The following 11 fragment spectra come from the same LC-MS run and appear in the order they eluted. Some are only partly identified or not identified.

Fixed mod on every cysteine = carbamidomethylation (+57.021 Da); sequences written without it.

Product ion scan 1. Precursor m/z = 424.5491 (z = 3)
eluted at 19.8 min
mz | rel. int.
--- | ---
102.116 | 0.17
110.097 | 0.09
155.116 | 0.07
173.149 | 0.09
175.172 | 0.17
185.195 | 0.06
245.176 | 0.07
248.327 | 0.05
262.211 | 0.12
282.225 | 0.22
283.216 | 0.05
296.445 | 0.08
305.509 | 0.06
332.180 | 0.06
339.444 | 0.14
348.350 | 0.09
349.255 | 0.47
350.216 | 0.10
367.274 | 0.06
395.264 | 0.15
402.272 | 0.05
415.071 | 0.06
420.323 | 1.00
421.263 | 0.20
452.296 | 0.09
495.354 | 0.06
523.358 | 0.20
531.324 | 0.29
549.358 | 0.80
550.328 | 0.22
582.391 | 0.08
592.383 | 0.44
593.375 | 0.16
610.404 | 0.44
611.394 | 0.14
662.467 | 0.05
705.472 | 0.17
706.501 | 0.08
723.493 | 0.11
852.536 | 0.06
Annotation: nothing assigned
Top candidate: SGHLGASLEASSR
Confidence: about even
Next best: none

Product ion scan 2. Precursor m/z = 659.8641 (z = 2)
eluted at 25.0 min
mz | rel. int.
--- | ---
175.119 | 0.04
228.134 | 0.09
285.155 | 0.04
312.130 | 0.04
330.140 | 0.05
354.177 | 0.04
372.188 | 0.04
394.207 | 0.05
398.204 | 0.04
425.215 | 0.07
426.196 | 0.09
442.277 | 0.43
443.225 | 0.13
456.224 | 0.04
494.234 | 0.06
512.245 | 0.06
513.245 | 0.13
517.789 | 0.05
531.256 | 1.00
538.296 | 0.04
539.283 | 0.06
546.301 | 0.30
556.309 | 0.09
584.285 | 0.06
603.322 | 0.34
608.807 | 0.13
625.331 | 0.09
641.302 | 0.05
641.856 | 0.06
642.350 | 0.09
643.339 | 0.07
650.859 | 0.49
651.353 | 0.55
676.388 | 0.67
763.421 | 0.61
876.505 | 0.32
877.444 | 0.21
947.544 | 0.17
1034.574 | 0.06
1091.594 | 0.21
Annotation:
175.119 → y1+
228.134 → b2+
285.155 → b3+
330.140 → NGSA internal
354.177 → b4-H2O+
372.188 → b4+
425.215 → b5-H2O+
426.196 → b5-NH3+
442.277 → y4+
443.225 → b5+
517.789 → y10++
538.296 → b6-H2O+
539.283 → b6-NH3+
546.301 → y11++
556.309 → b6+
603.322 → y12++
625.331 → b7-H2O+
643.339 → b7+
650.859 → prec-H2O++
651.353 → prec-NH3++
676.388 → y6+
763.421 → y7+
876.505 → y8+
877.444 → b9+
947.544 → y9+
1034.574 → y10+
1091.594 → y11+
Top candidate: INGSALSPHPGLR
Confidence: almost certain
Next best: none

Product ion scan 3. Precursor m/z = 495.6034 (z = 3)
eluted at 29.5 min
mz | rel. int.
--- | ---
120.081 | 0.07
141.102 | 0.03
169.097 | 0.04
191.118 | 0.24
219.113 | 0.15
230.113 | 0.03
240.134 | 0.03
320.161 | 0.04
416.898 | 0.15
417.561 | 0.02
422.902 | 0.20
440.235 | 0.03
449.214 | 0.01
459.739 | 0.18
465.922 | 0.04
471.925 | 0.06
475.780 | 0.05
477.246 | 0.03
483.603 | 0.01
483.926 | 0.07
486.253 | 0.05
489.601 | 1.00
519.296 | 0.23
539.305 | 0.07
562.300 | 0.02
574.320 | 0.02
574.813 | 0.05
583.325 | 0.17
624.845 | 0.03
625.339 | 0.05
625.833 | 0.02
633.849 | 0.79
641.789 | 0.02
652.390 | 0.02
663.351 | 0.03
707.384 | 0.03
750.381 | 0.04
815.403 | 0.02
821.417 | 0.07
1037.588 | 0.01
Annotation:
120.081 → immonium F
191.118 → a2+
219.113 → b2+
230.113 → TQ internal
320.161 → b3+
422.902 → y11+++
440.235 → y3+
471.925 → y12+++
475.780 → y8++
489.601 → prec-H2O+++
519.296 → y9++
539.305 → y4+
574.320 → y10-H2O++
574.813 → y10-NH3++
583.325 → y10++
624.845 → y11-H2O++
625.339 → y11-NH3++
633.849 → y11++
652.390 → y5+
707.384 → y12++
815.403 → b8-H2O+
1037.588 → y9+
Top candidate: AFTQSANLIVHQR
Confidence: almost certain
Next best: none

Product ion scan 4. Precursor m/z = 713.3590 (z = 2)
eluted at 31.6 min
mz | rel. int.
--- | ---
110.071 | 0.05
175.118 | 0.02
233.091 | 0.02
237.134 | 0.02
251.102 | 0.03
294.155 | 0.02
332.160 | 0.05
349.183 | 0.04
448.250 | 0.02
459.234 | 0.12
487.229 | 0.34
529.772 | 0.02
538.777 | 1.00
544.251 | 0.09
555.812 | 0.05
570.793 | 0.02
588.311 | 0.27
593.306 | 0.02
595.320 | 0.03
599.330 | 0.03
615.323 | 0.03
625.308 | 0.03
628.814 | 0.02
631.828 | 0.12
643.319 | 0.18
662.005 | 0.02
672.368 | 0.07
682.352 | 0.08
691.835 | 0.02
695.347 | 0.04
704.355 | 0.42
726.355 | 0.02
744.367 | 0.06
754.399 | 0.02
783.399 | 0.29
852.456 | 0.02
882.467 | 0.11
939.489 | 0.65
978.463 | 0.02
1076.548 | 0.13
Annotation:
110.071 → immonium H
175.118 → y1+
233.091 → b2-H2O+
237.134 → VH internal
251.102 → b2+
294.155 → VHG internal
332.160 → b3-H2O+
349.183 → y3+
448.250 → y4+
459.234 → a4+
487.229 → b4+
529.772 → y10-H2O++
538.777 → y10++
544.251 → b5+
588.311 → y11++
595.320 → y5+
615.323 → a6+
625.308 → b6-H2O+
631.828 → y12++
643.319 → b6+
682.352 → y6+
704.355 → prec-H2O++
726.355 → b7-H2O+
744.367 → b7+
783.399 → y7+
882.467 → y8+
939.489 → y9+
978.463 → b9+
1076.548 → y10+
Top candidate: YSVHGVTSFVSSR
Confidence: almost certain
Next best: none

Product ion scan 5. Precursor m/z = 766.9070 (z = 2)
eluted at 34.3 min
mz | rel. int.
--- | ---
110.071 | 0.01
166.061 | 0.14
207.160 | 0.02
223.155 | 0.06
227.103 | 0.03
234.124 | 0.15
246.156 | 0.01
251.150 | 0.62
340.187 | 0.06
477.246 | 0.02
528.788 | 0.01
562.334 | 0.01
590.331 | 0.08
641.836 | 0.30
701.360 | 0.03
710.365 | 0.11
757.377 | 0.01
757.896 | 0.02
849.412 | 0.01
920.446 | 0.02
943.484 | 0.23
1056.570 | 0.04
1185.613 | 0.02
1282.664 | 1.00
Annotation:
110.071 → immonium H
223.155 → a2+
227.103 → PE internal
246.156 → y2+
251.150 → b2+
340.187 → PEI internal
477.246 → b4+
528.788 → y10++
562.334 → a5+
590.331 → b5+
641.836 → y12++
701.360 → y13-H2O++
710.365 → y13++
757.896 → prec-H2O++
943.484 → y9+
1056.570 → y10+
1185.613 → y11+
1282.664 → y12+
Top candidate: IHPEIPEALSAEAR
Confidence: highly likely
Next best: none

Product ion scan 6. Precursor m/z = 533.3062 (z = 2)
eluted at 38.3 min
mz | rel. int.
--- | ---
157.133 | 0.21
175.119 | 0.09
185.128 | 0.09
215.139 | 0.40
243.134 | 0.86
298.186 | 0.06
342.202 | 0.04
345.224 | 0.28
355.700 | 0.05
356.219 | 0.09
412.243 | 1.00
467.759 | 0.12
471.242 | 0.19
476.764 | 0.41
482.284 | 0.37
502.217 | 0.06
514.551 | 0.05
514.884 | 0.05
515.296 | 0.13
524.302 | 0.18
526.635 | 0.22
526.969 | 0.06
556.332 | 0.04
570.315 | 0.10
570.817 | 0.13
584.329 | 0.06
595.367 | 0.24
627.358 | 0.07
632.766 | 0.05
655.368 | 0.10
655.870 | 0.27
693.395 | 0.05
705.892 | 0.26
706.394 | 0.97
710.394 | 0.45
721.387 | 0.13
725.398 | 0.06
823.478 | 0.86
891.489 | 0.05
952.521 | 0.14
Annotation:
175.119 → y1+
215.139 → a2+
243.134 → b2+
298.186 → y5++
342.202 → LDL internal
345.224 → y3+
355.700 → y6++
356.219 → b3+
412.243 → y7++
467.759 → y8-H2O++
471.242 → b4+
476.764 → y8++
482.284 → y4+
524.302 → prec-H2O++
556.332 → a5+
584.329 → b5+
595.367 → y5+
693.395 → a6+
710.394 → y6+
721.387 → b6+
823.478 → y7+
891.489 → b8+
952.521 → y8+
Top candidate: LELDLHGLR
Confidence: almost certain
Next best: none

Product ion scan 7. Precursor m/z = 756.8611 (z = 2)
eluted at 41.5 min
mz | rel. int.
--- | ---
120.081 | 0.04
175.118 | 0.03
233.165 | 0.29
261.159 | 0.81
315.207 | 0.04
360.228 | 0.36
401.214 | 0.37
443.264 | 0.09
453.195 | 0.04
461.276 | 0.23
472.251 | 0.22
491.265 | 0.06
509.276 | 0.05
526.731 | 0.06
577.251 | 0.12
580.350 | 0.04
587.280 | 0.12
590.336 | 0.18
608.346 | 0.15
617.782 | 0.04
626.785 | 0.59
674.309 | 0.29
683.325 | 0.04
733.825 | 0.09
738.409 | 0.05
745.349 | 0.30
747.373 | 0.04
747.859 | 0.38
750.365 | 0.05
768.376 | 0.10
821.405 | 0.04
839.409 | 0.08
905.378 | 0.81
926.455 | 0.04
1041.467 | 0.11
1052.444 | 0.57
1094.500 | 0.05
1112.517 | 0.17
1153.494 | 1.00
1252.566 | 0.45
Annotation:
120.081 → immonium F
175.118 → y1+
233.165 → a2+
261.159 → b2+
360.228 → b3+
401.214 → y3+
443.264 → b4-H2O+
453.195 → y8++
461.276 → b4+
472.251 → y4+
526.731 → y9++
577.251 → y10++
580.350 → a5+
587.280 → y5+
590.336 → b5-H2O+
608.346 → b5+
617.782 → y11-H2O++
626.785 → y11++
674.309 → y6+
683.325 → y12++
745.349 → y7+
747.859 → prec-H2O++
750.365 → b6-H2O+
768.376 → b6+
821.405 → b7-H2O+
839.409 → b7+
905.378 → y8+
926.455 → b8+
1041.467 → b9+
1052.444 → y9+
1094.500 → b10-H2O+
1112.517 → b10+
1153.494 → y10+
1252.566 → y11+
Top candidate: FLVTFCASDAPER
Confidence: almost certain
Next best: none

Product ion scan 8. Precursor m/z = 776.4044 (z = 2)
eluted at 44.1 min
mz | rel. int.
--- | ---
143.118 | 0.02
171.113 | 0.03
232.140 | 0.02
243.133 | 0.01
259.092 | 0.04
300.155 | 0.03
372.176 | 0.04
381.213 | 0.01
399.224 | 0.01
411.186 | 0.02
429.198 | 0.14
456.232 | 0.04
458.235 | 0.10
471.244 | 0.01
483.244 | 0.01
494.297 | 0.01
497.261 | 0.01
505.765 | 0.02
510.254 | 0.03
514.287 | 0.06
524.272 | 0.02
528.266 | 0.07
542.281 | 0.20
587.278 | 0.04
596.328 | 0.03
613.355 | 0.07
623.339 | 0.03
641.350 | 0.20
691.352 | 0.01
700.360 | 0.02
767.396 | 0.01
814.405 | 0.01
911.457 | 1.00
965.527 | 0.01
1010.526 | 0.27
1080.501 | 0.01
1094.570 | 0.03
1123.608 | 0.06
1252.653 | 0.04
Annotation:
143.118 → a2+
171.113 → b2+
232.140 → y2+
243.133 → LE internal
259.092 → EE internal
300.155 → b3+
372.176 → LEE internal
411.186 → b4-H2O+
429.198 → b4+
456.232 → y8++
458.235 → y4+
471.244 → EEIV internal
505.765 → y9++
514.287 → a5+
524.272 → b5-H2O+
542.281 → b5+
587.278 → y5+
613.355 → a6+
623.339 → b6-H2O+
641.350 → b6+
691.352 → y12++
700.360 → y6+
767.396 → prec-H2O++
814.405 → y7+
911.457 → y8+
965.527 → b9+
1010.526 → y9+
1094.570 → b10+
1123.608 → y10+
1252.653 → y11+
Top candidate: GLEEIVPNLEPEGR
Confidence: almost certain
Next best: none

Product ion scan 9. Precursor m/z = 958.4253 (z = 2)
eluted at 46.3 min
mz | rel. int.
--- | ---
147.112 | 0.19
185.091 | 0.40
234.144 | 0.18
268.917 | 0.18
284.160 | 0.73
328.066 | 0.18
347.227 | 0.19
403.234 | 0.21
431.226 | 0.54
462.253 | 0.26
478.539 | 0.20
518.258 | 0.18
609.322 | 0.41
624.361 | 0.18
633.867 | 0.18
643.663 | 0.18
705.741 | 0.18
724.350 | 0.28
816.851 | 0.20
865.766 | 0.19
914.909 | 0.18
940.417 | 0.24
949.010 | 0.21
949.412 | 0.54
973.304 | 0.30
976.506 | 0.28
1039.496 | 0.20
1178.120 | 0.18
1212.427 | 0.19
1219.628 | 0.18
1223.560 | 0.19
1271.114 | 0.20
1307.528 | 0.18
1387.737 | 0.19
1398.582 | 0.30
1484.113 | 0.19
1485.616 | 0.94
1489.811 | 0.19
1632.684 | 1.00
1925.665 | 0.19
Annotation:
147.112 → y1+
185.091 → b2+
234.144 → y2+
284.160 → b3+
347.227 → y3+
403.234 → a4+
431.226 → b4+
462.253 → y4+
518.258 → b5+
609.322 → y5+
724.350 → y6+
816.851 → y14++
914.909 → y16++
949.412 → prec-H2O++
1039.496 → y9+
1307.528 → b12+
1398.582 → y12+
1485.616 → y13+
1632.684 → y14+
Top candidate: SPVFSDEDSDLDFDISK
Confidence: almost certain
Next best: none

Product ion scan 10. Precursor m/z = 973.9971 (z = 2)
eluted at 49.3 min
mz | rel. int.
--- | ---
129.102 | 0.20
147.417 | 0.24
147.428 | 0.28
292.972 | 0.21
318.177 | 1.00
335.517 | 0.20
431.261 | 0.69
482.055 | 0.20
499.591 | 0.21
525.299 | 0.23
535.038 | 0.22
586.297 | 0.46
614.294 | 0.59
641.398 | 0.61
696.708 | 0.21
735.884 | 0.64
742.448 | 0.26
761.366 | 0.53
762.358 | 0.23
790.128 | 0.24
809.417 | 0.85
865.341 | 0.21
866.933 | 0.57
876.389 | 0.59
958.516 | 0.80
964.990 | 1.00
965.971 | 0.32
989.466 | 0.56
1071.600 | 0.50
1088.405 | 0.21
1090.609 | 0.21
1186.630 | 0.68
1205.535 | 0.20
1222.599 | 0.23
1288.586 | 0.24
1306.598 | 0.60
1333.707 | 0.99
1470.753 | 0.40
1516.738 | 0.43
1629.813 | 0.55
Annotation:
129.102 → y1-H2O+
318.177 → y3+
431.261 → y4+
586.297 → a5+
614.294 → b5+
641.398 → y6+
735.884 → y13++
742.448 → y7+
761.366 → b6+
809.417 → y14++
866.933 → y15++
876.389 → b7+
958.516 → y9+
964.990 → prec-H2O++
989.466 → b8+
1071.600 → y10+
1186.630 → y11+
1205.535 → b10+
1288.586 → b11-H2O+
1306.598 → b11+
1333.707 → y12+
1470.753 → y13+
1516.738 → b13+
1629.813 → b14+
Top candidate: TLDFHFDISETPIIGNK
Confidence: almost certain
Next best: none

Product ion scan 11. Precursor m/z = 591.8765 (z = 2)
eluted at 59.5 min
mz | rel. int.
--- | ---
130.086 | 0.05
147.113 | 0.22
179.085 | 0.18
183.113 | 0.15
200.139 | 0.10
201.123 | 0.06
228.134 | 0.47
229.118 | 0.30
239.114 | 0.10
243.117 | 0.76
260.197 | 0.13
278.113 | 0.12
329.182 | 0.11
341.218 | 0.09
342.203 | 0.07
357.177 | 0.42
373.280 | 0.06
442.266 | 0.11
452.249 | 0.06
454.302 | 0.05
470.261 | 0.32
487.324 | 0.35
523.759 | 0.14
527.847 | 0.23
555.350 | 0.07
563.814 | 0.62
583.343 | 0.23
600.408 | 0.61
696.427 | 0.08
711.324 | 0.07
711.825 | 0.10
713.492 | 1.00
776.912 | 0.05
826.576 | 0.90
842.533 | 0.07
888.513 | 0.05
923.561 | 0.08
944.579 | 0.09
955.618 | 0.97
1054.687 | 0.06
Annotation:
130.086 → y1-NH3+
147.113 → y1+
200.139 → a3+
201.123 → VE-CO internal
228.134 → b3+
229.118 → VE internal
260.197 → y2+
329.182 → a4+
341.218 → LIN internal
342.203 → VEI internal
357.177 → b4+
373.280 → y3+
442.266 → a5+
452.249 → b5-H2O+
454.302 → ILIN internal
470.261 → b5+
487.324 → y4+
527.847 → y9++
555.350 → a6+
583.343 → b6+
600.408 → y5+
696.427 → b7+
713.492 → y6+
826.576 → y7+
923.561 → b9+
955.618 → y8+
1054.687 → y9+
Top candidate: GAVEILINLIK
Confidence: almost certain
Next best: none

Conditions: Conditions of this sample: run type: standard. Precursor fragmentation: HCD. Material: synthetic peptides.